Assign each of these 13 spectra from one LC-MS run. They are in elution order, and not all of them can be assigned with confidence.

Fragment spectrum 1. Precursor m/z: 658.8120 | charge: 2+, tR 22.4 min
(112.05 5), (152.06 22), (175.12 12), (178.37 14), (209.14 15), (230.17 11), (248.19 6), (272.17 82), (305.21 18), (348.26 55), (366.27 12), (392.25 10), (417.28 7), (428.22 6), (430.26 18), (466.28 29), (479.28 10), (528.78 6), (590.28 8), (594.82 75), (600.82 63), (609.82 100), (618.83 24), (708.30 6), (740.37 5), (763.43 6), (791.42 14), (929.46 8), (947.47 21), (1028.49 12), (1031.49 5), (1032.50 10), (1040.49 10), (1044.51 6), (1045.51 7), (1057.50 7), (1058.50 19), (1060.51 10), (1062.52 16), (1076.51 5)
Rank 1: (tmtpro)-SSPSGASS(ph)PR
Match probability: 95%
Ions assigned: y1 175.12, y2 272.17, b1 392.25, b2 479.28, b6 791.42, y4-H3PO4 428.22, y8-H3PO4 740.37, b8-H3PO4 947.47, a6 763.43, prec-H3PO4^2 609.82, intact tag 305.21

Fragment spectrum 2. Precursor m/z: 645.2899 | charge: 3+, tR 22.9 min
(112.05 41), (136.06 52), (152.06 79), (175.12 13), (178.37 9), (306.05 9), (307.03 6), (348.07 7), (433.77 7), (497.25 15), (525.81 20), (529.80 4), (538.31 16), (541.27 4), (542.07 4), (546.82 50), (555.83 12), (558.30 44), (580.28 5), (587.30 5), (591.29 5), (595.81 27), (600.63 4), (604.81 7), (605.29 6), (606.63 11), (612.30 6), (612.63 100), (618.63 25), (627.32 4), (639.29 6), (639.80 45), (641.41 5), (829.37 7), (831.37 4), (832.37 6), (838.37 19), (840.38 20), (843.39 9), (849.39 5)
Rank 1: (tmtpro)-SSGGREDSES(ph)PGTQR
Match probability: 90%
Ions assigned: y1 175.12, y5 558.30, b7^2 497.25, b9^2 605.29, y5-NH3 541.27, y6-H3PO4 627.32, y8-H3PO4 843.39, b10-H3PO4^2 639.80, b14-H3PO4^2 831.37, prec-H3PO4^3 612.63, prec-H2O^3 639.29

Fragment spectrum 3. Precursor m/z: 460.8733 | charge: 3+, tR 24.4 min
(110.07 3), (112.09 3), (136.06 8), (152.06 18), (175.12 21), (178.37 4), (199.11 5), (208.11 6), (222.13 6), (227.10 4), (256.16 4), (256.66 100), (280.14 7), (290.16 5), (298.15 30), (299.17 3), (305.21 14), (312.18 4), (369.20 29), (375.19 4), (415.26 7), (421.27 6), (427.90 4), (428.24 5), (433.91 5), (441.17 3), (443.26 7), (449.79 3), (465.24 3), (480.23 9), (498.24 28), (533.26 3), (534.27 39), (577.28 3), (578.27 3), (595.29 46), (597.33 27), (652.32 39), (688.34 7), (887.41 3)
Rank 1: (tmtpro)-C(cam)S(ph)PGPEGHR
Match probability: 99%
Ions assigned: y1 175.12, y2 312.18, y3 369.20, y4 498.24, y5 595.29, y5^2 298.15, y6 652.32, y7^2 375.19, b1 465.24, y4-H2O 480.23, y5-H2O 577.28, y5-NH3 578.27, b2-H3PO4 534.27, b4-H3PO4 688.34, int. PE-CO 199.11, int. PE 227.10, Imm-H 110.07, Imm-R-NH3 112.09, intact tag 305.21

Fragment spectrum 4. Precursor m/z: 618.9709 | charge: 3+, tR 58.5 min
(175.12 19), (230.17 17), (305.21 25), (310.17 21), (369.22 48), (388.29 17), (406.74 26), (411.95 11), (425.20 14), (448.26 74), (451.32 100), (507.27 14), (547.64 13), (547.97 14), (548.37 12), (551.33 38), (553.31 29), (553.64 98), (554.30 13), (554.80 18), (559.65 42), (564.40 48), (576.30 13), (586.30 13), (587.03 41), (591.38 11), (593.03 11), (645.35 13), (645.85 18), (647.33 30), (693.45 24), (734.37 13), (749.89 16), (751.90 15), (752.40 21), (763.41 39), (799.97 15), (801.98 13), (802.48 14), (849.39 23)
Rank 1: (tmtpro)-SDS(ph)ASDSQEIK(tmtpro)
Match probability: 75%
Alternatives: (tmtpro)-SDSAS(ph)DSQEIK(tmtpro) (confidence 20%)
Ions assigned, taking the likeliest candidate: y1 451.32, y2 564.40, y3 693.45, b2 507.27, b3-H3PO4 576.30, b4-H3PO4 647.33, b5-H3PO4 734.37, b6-H3PO4 849.39, prec-H3PO4^3 586.30, intact tag 305.21

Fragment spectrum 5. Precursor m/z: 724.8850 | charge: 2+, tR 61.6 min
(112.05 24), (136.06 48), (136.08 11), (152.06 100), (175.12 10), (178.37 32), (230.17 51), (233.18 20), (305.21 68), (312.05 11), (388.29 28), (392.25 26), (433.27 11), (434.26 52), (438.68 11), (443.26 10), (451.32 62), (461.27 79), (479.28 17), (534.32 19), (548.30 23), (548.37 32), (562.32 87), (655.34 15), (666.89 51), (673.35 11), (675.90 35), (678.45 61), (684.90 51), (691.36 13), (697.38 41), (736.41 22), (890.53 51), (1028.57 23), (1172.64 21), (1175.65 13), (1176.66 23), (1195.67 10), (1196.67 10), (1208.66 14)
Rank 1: (tmtpro)-SS(ph)PDGGLK(tmtpro)
Match probability: 99%
Ions assigned: y1 451.32, y4 678.45, y6 890.53, b1 392.25, b2-H3PO4 461.27, b4-H3PO4 673.35, prec-H3PO4^2 675.90, intact tag 305.21

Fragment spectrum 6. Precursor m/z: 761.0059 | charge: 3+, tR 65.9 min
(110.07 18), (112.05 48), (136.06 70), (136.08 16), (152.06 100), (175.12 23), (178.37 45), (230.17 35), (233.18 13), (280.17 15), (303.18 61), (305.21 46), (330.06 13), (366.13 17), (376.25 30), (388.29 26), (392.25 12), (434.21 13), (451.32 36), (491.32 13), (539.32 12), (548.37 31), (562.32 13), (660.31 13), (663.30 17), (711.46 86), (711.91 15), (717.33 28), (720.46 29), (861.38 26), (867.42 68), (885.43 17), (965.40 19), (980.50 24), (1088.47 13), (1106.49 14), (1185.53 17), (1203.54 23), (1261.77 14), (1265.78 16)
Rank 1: (tmtpro)-AYS(ph)GSDLPSGTGSGGGGADGAR
Match probability: 50%
Alternatives: (tmtpro)-AYSGS(ph)DLPSGTGSGGGGADGAR (confidence 40%)
Ions assigned, taking the likeliest candidate: y1 175.12, y3 303.18, y8 660.31, y9 717.33, y11 861.38, y14 1106.49, y15 1203.54, b1 376.25, b2 539.32, b6 965.40, y14-H2O 1088.47, y15-H2O 1185.53, b6-H3PO4 867.42, b7-H3PO4 980.50, Imm-Y 136.08, intact tag 305.21

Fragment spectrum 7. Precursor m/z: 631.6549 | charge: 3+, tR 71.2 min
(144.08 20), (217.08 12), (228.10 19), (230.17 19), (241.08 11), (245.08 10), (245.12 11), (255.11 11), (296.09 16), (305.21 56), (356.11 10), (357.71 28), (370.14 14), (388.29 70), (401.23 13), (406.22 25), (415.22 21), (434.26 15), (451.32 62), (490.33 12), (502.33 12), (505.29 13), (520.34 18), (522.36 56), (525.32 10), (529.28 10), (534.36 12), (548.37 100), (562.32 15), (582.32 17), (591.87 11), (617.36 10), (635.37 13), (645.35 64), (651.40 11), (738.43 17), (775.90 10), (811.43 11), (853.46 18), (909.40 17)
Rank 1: (tmtpro)-EAGT(ph)PSLDSEAK(tmtpro)
Match probability: 95%
Ions assigned: y1 451.32, y2 522.36, y3 651.40, y4 738.43, y5 853.46, b1 434.26, b2 505.29, b3 562.32, b4-H3PO4 645.35, b6-H2O 909.40, intact tag 305.21

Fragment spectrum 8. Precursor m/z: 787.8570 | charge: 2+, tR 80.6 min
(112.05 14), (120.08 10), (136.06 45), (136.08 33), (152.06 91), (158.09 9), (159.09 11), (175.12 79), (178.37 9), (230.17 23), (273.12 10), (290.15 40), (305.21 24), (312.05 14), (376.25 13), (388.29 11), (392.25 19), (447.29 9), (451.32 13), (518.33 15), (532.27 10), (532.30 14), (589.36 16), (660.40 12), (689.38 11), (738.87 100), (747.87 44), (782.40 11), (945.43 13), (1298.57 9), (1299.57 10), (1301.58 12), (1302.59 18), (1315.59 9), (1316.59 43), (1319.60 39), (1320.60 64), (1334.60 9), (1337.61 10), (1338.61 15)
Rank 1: (tmtpro)-SAS(ph)YSYLEDR
Match probability: 98%
Ions assigned: y1 175.12, y2 290.15, y4 532.27, y7 945.43, b1 392.25, y1-NH3 158.09, y2-NH3 273.12, b3-H3PO4 532.30, b5-H3PO4 782.40, prec-H3PO4^2 738.87, Imm-Y 136.08, intact tag 305.21

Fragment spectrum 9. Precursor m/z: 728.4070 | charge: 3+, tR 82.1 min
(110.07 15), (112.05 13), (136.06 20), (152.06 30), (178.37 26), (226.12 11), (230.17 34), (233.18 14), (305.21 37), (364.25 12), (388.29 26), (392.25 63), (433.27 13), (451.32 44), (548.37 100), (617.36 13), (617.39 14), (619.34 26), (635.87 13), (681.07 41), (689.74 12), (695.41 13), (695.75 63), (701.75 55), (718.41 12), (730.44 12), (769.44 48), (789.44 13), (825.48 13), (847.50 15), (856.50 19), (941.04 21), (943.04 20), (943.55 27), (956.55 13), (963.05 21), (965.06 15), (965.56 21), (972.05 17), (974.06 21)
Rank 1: (tmtpro)-SPQLSLSPRPTS(ph)PK(tmtpro)
Match probability: 98%
Ions assigned: y1 451.32, y2 548.37, b1 392.25, b3 617.36, b4 730.44, b9^2 635.87, y3-H3PO4 617.39, y13-H3PO4^2 847.50, b12-H3PO4^2 769.44, a1 364.25, prec-H3PO4^3 695.75, intact tag 305.21

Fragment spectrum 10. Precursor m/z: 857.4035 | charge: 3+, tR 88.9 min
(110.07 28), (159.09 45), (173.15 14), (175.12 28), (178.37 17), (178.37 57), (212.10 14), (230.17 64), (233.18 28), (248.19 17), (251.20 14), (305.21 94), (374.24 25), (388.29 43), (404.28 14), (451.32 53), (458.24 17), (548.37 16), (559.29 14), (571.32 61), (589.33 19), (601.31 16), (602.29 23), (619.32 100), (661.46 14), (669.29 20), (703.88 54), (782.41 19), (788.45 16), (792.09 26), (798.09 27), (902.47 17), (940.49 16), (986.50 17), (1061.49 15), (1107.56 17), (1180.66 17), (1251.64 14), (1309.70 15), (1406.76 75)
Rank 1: (tmtpro)-S(ph)QS(ph)PNWPEEK(tmtpro)PPSYR
Match probability: 90%
Ions assigned: y1 175.12, y5 619.32, y7 1180.66, y8 1309.70, y9 1406.76, y9^2 703.88, y12^2 902.47, y5-H2O 601.31, y5-NH3 602.29, b3-H3PO4 669.29, int. PEEK(tmtpro) 788.45, Imm-W 159.09, intact tag 305.21

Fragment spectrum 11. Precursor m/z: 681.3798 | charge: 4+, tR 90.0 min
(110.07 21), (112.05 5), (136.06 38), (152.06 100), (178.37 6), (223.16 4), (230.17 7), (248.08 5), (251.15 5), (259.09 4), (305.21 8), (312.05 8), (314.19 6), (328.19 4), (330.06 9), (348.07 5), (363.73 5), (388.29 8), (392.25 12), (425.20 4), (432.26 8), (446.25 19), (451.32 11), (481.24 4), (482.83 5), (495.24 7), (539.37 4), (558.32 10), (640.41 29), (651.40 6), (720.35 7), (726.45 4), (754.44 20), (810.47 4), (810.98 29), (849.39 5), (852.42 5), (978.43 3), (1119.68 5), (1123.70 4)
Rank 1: (tmtpro)-SPS(ph)PVHLPEDPK(tmtpro)VAEK(tmtpro)
Match probability: 98%
Ions assigned: y1 451.32, y3 651.40, y6^2 640.41, y9^2 810.98, b1 392.25, b5 852.42, b6^2 495.24, b3-H3PO4 558.32, b5-H3PO4 754.44, b6-H3PO4^2 446.25, Imm-H 110.07, intact tag 305.21

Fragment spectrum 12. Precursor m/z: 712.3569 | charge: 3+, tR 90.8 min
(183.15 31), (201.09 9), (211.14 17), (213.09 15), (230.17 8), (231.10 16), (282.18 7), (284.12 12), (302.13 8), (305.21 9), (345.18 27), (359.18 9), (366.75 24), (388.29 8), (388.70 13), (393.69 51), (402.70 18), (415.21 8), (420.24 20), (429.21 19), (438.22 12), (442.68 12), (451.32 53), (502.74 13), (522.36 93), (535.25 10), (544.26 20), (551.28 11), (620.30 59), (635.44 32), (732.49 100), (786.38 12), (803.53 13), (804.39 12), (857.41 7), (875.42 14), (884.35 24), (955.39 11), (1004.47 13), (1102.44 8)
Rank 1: (tmtpro)-DMS(ph)PSAETEAPLAK(tmtpro)
Match probability: 99%
Ions assigned: y1 451.32, y2 522.36, y3 635.44, y4 732.49, y4^2 366.75, y5 803.53, b1 420.24, b2 551.28, b7 1102.44, b3-H3PO4 620.30, b5-H3PO4 804.39, b5-H2O 884.35, b6-H3PO4 875.42, b6-H2O 955.39, b7-H3PO4 1004.47, int. PL-CO 183.15, int. AE 201.09, int. PL 211.14, int. ET-H2O 213.09, int. ET 231.10, int. APL 282.18, int. AET-H2O 284.12, int. AET 302.13, intact tag 305.21

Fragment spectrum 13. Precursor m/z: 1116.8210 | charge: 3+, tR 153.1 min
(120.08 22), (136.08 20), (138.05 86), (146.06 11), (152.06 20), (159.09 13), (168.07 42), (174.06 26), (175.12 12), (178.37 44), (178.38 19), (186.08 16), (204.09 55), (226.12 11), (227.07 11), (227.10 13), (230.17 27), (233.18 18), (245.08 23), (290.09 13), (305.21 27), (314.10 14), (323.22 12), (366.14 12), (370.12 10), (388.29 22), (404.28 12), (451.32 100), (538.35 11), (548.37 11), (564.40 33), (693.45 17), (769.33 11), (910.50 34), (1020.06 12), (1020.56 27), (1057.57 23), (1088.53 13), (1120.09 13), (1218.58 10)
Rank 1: (ac)-MEDSM(ox)DMNMS(ph)PLRPQNYLFGC(cam)ELK(tmtpro)
Match probability: 80%
Alternatives: anything else (confidence 20%)
Ions assigned: y1 451.32, y2 564.40, y3 693.45, y5 910.50, y6 1057.57, y14^2 1020.06, b1 174.06, y16-H3PO4^2 1120.09, a1 146.06, Imm-F 120.08, Imm-Y 136.08, intact tag 305.21, y14^2 13C 1020.56

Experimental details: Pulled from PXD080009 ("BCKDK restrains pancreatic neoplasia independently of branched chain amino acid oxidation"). Sample from Mus musculus. Mouse pancreas tissue from a KRAS G12D PanIN model was analysed to study the role of BCKDK and BCKDH complex loss in pancreatic neoplasia. Phosphopeptides were enriched and quantified with TMT 16-plex labelling. Recorded for this sample: material: pancreas tissue; extract: phosphopeptide enrichment (Fe-NTA). Protease used: trypsin. The peptide ions were fragmented by HCD; the mass spectrometer was Orbitrap Fusion Lumos.